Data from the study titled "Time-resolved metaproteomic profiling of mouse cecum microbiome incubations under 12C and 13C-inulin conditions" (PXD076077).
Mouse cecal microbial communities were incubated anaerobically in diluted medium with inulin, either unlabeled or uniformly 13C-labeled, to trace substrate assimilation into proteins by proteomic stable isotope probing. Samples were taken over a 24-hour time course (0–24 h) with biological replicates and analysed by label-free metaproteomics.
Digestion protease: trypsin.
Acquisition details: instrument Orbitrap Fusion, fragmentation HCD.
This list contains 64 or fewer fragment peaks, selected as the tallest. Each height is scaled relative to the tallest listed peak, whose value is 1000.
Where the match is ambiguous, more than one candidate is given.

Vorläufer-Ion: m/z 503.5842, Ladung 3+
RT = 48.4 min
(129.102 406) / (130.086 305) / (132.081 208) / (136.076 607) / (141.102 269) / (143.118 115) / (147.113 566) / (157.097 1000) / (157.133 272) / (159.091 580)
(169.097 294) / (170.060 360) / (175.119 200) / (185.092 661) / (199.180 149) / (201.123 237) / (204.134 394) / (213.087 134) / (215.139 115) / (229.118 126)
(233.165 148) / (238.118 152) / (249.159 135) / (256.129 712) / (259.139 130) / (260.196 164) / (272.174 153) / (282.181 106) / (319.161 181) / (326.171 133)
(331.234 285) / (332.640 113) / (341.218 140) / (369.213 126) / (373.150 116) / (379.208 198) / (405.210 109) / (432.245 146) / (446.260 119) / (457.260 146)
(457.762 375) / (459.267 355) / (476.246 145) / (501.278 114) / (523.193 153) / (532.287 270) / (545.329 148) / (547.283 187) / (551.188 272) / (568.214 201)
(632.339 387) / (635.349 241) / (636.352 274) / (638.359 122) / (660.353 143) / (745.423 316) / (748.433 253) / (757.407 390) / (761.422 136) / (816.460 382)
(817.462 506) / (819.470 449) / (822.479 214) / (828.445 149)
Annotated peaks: 147.113 y1 +K, 204.134 y2 +G, 319.161 y3 +D, 432.245 y4 +L, 545.329 y5 +L, 660.353 y6 +D, 757.407 y7 +P, 379.208 y7++, 828.445 y8 +A, 568.214 b4, 129.102 y1-H2O, 130.086 y1-NH3, 282.181 IAP internal, 326.171 PDL internal, 159.091 imm W
Match: WEDHIAPDLLDGK [0.99]
PTMs: none
Chemical formula: C68H101N17O22
Calculated mass: 1507.7307 Da
Precursor error: +0.0 ppm
Matched intensity: 24%
Backbone bonds with an ion: 9 of 12
Residues the ladder does not order: W1-H4